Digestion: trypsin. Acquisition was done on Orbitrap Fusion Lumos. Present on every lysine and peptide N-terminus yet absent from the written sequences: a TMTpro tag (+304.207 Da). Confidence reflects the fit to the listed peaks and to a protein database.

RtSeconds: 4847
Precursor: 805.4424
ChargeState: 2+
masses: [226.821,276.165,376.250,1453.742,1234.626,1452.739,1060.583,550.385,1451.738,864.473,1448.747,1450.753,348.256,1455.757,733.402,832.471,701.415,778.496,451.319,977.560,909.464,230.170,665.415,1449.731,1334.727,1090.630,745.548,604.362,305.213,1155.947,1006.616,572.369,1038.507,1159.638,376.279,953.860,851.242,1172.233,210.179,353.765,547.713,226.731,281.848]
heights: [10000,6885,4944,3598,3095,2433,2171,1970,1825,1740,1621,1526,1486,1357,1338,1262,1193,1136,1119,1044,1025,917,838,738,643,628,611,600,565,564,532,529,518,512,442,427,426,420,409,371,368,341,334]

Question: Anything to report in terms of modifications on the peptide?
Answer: No.

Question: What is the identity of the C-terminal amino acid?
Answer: Arginine, symbol R.

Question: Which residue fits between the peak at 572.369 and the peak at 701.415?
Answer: The spacing of 129.046 matches glutamate (E), whose residue mass is 129.043.

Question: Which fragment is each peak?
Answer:
ion	m/z
y2	276.17
y7	909.46
y8	1038.51
y10	1234.63
b1	376.25
b3	572.37
b4	701.42
b5	864.47
b6	977.56
b7	1090.63
a1	348.26
cleaved tag	305.21

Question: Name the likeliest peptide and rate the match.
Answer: APVEYLLEDTR, confident, 99%

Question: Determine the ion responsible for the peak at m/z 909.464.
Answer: The identity of the m/z 909.464 peak is y7: the last 7 residues (YLLEDTR), charge 1+.

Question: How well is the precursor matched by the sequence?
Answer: We calculate m/z 805.4415, so the error is +1.2 ppm.

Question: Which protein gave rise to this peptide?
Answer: DNA polymerase III subunit alpha (dnaE, Q6MLD4), residues 666 to 676.

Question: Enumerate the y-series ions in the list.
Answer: y2, y7, y8 and y10.